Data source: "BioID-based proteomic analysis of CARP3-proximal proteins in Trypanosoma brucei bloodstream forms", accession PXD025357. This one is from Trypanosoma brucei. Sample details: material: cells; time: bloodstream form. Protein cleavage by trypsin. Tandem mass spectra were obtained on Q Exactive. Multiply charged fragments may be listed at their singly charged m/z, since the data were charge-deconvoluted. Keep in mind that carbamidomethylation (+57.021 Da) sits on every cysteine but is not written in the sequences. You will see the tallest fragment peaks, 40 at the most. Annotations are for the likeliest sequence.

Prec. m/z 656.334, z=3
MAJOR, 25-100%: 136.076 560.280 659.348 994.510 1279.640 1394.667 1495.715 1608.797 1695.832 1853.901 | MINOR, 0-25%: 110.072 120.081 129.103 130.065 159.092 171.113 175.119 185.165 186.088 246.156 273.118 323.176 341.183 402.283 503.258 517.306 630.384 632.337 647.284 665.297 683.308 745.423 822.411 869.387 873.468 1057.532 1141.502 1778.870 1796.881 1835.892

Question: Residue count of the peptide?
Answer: It has 18 residues.

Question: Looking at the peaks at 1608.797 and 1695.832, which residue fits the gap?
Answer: The peaks are 87.035 apart, matching serine (S) with residue mass 87.032.

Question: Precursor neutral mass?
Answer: First m/z − 1.00728, then × 3: 1965.980 Da.

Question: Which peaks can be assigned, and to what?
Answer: 175.12 y1 +R, 994.51 y8, 1279.64 y11 +GID, 1394.67 y12 +D, 1495.72 y13 +T, 1608.80 y14 +I, 1695.83 y15 +S, 1796.88 y16 +T, 1853.90 y17 +G, 171.11 b2 +LG, 1778.87 y16-H2O, 1835.89 y17-H2O, 341.18 b4-H2O, 120.08 Imm-F

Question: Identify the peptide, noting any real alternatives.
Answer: {"LGTSITDGIDSFSVENRR": "very high, 99%"}

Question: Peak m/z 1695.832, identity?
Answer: Peak m/z 1695.832 -> y15: the last 15 residues (SITDGIDSFSVENRR), charge 1+.